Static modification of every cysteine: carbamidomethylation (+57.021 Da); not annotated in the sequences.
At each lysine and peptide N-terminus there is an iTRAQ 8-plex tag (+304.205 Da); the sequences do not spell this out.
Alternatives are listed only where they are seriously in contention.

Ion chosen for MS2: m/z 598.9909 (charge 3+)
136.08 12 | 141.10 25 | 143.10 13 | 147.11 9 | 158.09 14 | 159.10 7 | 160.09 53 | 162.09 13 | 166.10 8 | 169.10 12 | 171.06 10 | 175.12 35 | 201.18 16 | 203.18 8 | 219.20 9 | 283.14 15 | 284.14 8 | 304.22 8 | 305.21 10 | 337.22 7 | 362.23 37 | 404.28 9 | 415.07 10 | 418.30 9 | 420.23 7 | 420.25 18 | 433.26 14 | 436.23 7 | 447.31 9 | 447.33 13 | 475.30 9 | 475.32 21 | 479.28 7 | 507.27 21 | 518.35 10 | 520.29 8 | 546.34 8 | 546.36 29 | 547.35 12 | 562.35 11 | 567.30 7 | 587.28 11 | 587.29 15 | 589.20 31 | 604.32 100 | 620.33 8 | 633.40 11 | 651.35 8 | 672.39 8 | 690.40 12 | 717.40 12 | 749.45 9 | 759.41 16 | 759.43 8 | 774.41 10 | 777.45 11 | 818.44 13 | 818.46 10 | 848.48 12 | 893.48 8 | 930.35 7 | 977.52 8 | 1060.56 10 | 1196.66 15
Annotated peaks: 175.12 [y1], 436.23 [y3], 507.27 [y4], 604.32 [y5], 717.40 [y6], 818.46 [y7], 362.23 [b1], 475.32 [b2], 546.36 [b3], 633.40 [b4], 690.40 [b5], 777.45 [b6], 848.48 [b7], 977.52 [b8], 158.09 [y1-NH3], 587.29 [y5-NH3], 672.39 [b5-H2O], 759.43 [b6-H2O], 1060.56 [b9-H2O], 447.33 [a2], 518.35 [a3], 749.45 [a6], 169.10 [int. PA], 283.14 [int. PAN], 305.21 [intact tag]
Interpretation: GLASGSAETLPANFR [99%]
PTMs: only the fixed ones; Molecular formula: C71[13C]7H127N22[15N]O25; Precursor mass error: -3.9 ppm; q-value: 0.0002

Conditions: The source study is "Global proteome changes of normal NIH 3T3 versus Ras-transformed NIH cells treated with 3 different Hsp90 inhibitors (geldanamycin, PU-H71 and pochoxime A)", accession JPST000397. Species: Mus musculus. Experimental condition: material: cultured fibroblast cells; time: 24 h treatment; medium: DMEM with 10% fetal bovine serum; mixed in run: normal NIH-3T3 and Ras-transformed NIH-3T3 cells treated with vehicle (DMSO), geldanamycin, PU-H71 or pochoxime A. Proteins were cut into peptides with trypsin. Instrument for these spectra: TripleTOF 5600.